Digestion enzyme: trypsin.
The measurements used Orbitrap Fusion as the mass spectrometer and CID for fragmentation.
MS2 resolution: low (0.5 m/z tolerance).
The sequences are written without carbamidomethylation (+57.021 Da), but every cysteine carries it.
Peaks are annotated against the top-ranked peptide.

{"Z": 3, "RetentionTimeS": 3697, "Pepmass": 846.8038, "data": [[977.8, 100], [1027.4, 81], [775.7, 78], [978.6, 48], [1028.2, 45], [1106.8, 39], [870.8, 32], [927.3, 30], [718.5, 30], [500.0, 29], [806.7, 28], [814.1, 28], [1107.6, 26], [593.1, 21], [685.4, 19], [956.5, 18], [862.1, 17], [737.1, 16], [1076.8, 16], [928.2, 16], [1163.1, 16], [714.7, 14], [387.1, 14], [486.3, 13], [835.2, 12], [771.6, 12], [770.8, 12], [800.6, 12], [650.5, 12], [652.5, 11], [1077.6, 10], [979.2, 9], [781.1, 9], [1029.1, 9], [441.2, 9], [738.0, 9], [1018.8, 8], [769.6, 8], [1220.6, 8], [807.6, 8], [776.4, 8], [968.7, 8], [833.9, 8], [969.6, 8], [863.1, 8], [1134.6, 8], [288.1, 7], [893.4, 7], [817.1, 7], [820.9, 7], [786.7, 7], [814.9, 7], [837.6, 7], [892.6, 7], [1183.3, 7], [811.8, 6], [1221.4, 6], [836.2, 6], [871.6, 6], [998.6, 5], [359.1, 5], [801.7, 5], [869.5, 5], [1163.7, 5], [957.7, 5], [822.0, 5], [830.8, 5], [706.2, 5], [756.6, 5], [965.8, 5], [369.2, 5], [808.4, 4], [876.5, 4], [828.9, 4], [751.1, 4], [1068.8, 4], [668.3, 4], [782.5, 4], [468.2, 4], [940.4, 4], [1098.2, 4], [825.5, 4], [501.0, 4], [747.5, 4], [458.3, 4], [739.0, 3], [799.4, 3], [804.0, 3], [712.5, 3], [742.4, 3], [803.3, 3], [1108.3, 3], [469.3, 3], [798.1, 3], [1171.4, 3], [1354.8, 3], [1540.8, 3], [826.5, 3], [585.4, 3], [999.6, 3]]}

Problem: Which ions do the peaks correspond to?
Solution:
977.8 → y17^2
1027.4 → y18^2
775.7 → y21^3
870.8 → y15^2
927.3 → y16^2 or b9
718.5 → y19^3
500.0 → y8^2 or b10^2
806.7 → y14^2
814.1 → y22^3
593.1 → y10^2
685.4 → y18^3
1076.8 → y19^2
1163.1 → y21^2
714.7 → y12^2
387.1 → b4
486.3 → b5
770.8 → b15^2 or y13^2
650.5 → y11^2
1220.6 → y22^2
968.7 → y17-H2O^2
369.2 → b4-H2O
668.3 → b7-H2O
468.2 → b5-H2O
799.4 → b8
1354.8 → b13
585.4 → b6

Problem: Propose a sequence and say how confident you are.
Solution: VDGDVVTLQALKDADLVNQNVRR - 0.99

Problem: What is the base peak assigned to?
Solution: The signal at m/z 977.8 corresponds to y17^2, namely the last 17 residues (TLQALKDADLVNQNVRR), charge 2+.

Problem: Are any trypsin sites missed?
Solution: It contains 2, located after K12 and R22.

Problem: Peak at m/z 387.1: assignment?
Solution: m/z 387.1 is due to b4, that is, the first 4 residues (VDGD), charge 1+.